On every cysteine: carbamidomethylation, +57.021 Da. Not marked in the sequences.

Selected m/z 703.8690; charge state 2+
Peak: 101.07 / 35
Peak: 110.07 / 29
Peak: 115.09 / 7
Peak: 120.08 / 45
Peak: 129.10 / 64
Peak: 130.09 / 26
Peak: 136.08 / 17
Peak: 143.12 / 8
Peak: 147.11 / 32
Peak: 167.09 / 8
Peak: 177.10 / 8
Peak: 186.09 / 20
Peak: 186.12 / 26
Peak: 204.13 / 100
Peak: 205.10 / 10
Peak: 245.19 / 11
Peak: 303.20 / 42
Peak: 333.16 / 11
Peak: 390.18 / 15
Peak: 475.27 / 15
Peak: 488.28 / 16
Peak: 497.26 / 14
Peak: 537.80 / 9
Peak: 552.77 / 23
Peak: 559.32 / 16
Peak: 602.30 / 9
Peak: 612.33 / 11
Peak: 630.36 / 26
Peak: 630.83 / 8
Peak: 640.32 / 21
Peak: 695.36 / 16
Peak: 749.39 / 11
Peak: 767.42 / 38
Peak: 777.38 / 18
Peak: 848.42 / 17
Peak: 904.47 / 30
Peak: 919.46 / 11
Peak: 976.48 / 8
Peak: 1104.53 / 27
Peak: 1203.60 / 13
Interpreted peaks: 147.11 [y1 +K], 204.13 [y2 +G], 303.20 [y3 +V], 488.28 [y5 +GQ], 559.32 [y6 +A], 630.36 [y7 +A], 767.42 [y8 +H], 904.47 [y9 +H], 537.80 [y11^2 +GI], 205.10 [b2 +FG], 333.16 [b3 +Q], 390.18 [b4 +G], 640.32 [b6 +IH], 777.38 [b7 +H], 848.42 [b8 +A], 919.46 [b9 +A], 976.48 [b10 +G], 1104.53 [b11 +Q], 552.77 [b11^2], 1203.60 [b12 +V], 129.10 [y1-H2O], 130.09 [y1-NH3], 186.12 [y2-H2O], 177.10 [a2], 612.33 [a6], 695.36 [p-NH3^2], 186.09 [internal GQ], 101.07 [Q immonium], 110.07 [H immonium], 120.08 [F immonium]
Best hit: FGQGIHHAAGQVGK (very strong)
Modified residues: none
Elemental formula: C62H95N21O17
Theoretical neutral mass: 1405.7215 Da
Intensity explained: 88%
Backbone bonds with an ion: 12 of 13
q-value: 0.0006
From protein: Suprabasin (SBSN, Q6UWP8)
Species: Homo sapiens
Residues the ladder does not order: F1-G2

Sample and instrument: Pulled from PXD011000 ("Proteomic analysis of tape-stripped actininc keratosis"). Organism: Homo sapiens. Tape-stripped stratum corneum; RapiGest extraction with sonication and heating, TCEP reduction, iodoacetamide alkylation, trypsin digestion, Oasis HLB desalting; label-free LC-MS/MS on Q Exactive. Sample details: material: skin stratum corneum (tape strip); clinical group: actinic keratosis lesion. Protease used: trypsin. These are HCD spectra acquired on Q Exactive.